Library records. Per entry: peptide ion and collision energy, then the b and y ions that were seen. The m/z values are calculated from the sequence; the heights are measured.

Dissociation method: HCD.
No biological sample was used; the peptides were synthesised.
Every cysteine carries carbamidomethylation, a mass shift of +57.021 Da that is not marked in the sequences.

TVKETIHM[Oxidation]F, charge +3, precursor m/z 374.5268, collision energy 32
166.086 61 y(1)
201.123 41 b(2)
313.122 58 y(2)
329.218 13 b(3)
405.229 33 b(7) 2+
450.181 100 y(3)
458.261 24 b(4)
461.229 33 y(7) 2+
510.763 8 y(8) 2+
559.309 27 b(5)
563.265 8 y(4)
664.312 23 y(5)
672.393 28 b(6)
793.355 41 y(6)
809.452 7 b(7)
921.450 9 y(7)

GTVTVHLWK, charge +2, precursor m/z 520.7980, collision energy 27
147.113 17 y(1)
159.076 17 b(2)
258.145 4 b(3)
333.192 24 y(2)
341.705 2 y(5) 2+
359.193 9 b(4)
392.229 16 y(6) 2+
441.763 53 y(7) 2+
446.276 15 y(3)
458.261 2 b(5)
492.287 8 y(8) 2+
583.335 35 y(4)
595.320 7 b(6)
682.404 32 y(5)
708.404 15 b(7)
783.451 100 y(6)
882.520 39 y(7)
894.483 8 b(8)

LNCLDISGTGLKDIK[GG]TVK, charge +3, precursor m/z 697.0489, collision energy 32
147.113 20 y(1)
228.134 33 b(2)
246.181 10 y(2)
347.229 14 y(3)
388.165 23 b(3)
473.290 4 y(7) 2+
589.367 13 y(4)
608.867 9 y(10) 2+
637.377 19 y(11) 2+
680.893 66 y(12) 2+
702.451 12 y(5)
737.435 42 y(13) 2+
794.949 100 y(14) 2+
817.478 15 y(6)
851.491 50 y(15) 2+
922.483 7 b(16) 2+
931.506 46 y(16) 2+
945.573 15 y(7)
988.528 21 y(17) 2+
1058.657 4 y(8)
1115.678 17 y(9)
1216.726 6 y(10)
1273.747 12 y(11)
1360.779 19 y(12)
1473.864 4 y(13)

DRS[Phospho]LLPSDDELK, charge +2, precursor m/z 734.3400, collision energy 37
147.113 93 y(1)
260.197 78 y(2)
272.135 25 b(2)
389.239 19 y(3)
402.193 1 y(7) 2+
439.134 17 b(3)
504.266 29 y(4)
552.218 6 b(4)
619.293 10 y(5)
665.302 100 b(5)
676.826 12 y(11) 2+
706.325 12 y(6)
803.378 88 y(7)
849.387 7 b(7)
916.462 14 y(8)
964.414 19 b(8)
1029.546 7 y(9)
1079.441 32 b(9)
1208.483 26 b(10)
1321.567 3 b(11)

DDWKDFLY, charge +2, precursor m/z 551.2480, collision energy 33
182.081 100 y(1)
231.061 13 b(2)
295.165 7 y(2)
417.140 9 b(3)
545.235 6 b(4)
660.262 38 b(5)
685.356 10 y(5)
807.331 57 b(6)
871.435 10 y(6)
920.415 11 b(7)

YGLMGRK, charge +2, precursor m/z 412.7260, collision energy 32
147.113 4 y(1)
221.092 33 b(2)
246.142 4 y(4) 2+
302.684 13 y(5) 2+
331.194 21 y(6) 2+
334.176 8 b(3)
360.235 31 y(3)
491.276 75 y(4)
604.360 33 y(5)
661.381 100 y(6)

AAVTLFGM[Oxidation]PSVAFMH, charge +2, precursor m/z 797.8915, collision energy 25
143.081 5 b(2)
156.077 18 y(1)
242.150 15 b(3)
287.117 7 y(2)
343.198 24 b(4)
434.186 11 y(3)
456.282 25 b(5)
505.223 17 y(4)
570.254 10 y(10) 2+
603.350 16 b(6)
604.291 2 y(5)
626.796 10 y(11) 2+
660.372 12 b(7)
677.320 24 y(12) 2+
691.323 2 y(6)
726.854 9 y(13) 2+
788.376 95 y(7)
807.407 18 b(8)
935.411 19 y(8)
991.492 2 b(10)
992.433 84 y(9)
1090.560 3 b(11)
1139.501 100 y(10)
1161.597 2 b(12)
1252.585 23 y(11)
1353.633 15 y(12)

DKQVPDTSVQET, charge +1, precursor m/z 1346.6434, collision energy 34
120.066 3 y(1)
244.129 16 b(2)
372.188 26 b(3)
377.167 14 y(3)
471.256 53 b(4)
476.235 2 y(4)
563.267 3 y(5)
568.309 5 b(5)
664.315 4 y(6)
683.336 16 b(6)
784.384 13 b(7)
871.416 16 b(8)
876.395 100 y(8)
970.484 14 b(9)
975.463 14 y(9)
1098.543 8 b(10)
1103.521 1 y(10)
1227.585 9 b(11)
1231.616 4 y(11)

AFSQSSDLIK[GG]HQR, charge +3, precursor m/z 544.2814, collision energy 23
219.113 12 b(2)
306.145 2 b(3)
440.236 1 y(3)
454.775 1 y(6) 2+
555.804 3 y(8) 2+
599.320 15 y(9) 2+
663.350 9 y(10) 2+
682.374 1 y(4)
706.866 100 y(11) 2+
780.400 4 y(12) 2+

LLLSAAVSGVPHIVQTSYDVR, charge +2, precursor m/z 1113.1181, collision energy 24
274.187 27 y(2)
668.434 9 b(7)
911.556 27 b(10)
967.484 9 y(8)
1314.680 100 y(11)
1470.770 9 y(13)
1557.802 18 y(14)

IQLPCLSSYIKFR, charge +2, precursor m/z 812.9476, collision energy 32
175.119 4 y(1)
242.150 90 b(2)
322.187 4 y(2)
355.234 13 b(3)
450.282 5 y(3)
563.366 3 y(4)
587.308 8 y(9) 2+
612.317 1 b(5)
635.834 67 y(10) 2+
692.376 22 y(11) 2+
726.430 3 y(5)
756.406 2 y(12) 2+
813.462 37 y(6)
900.494 23 y(7)
1013.578 15 y(8)
1173.609 12 y(9)
1270.661 100 y(10)
1383.745 18 y(11)

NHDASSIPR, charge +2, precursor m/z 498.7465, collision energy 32
175.119 4 y(1)
252.109 41 b(2)
272.172 13 y(2)
367.136 10 b(3)
385.256 4 y(3)
441.725 37 y(8) 2+
472.288 8 y(4)
559.320 23 y(5)
630.357 53 y(6)
745.384 100 y(7)

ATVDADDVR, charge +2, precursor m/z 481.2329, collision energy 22
173.092 56 b(2)
175.119 2 y(1)
272.160 3 b(3)
274.187 22 y(2)
387.187 11 b(4)
389.214 5 y(3)
395.190 53 y(7) 2+
445.714 15 y(8) 2+
458.225 3 b(5)
504.241 17 y(4)
575.278 35 y(5)
688.278 3 b(7)
690.305 100 y(6)
789.374 73 y(7)
890.421 2 y(8)